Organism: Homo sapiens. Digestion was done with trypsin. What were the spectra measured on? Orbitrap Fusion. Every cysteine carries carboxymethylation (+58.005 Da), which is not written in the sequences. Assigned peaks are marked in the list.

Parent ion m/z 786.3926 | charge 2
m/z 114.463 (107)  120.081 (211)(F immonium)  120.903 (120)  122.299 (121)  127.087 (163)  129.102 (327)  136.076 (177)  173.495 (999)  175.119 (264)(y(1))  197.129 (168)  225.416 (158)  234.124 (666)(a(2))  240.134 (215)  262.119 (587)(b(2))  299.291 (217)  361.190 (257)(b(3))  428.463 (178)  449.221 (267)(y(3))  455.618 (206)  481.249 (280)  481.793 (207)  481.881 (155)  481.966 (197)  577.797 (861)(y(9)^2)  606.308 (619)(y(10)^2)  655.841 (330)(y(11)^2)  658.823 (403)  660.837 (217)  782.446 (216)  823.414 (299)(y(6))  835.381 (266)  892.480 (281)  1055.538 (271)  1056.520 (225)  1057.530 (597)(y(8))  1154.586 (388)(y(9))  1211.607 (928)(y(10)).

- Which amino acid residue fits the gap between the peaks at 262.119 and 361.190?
  The observed gap, 99.071, agrees with the residue mass of valine (V), 99.068.

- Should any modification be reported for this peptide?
  No reportable modification.

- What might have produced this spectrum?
  NFVGPPHFQVICR (confident, 99%)

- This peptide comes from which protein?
  Cytoplasmic FMR1-interacting protein 1 (CYFIP1, Q7L576), residues 907 to 919.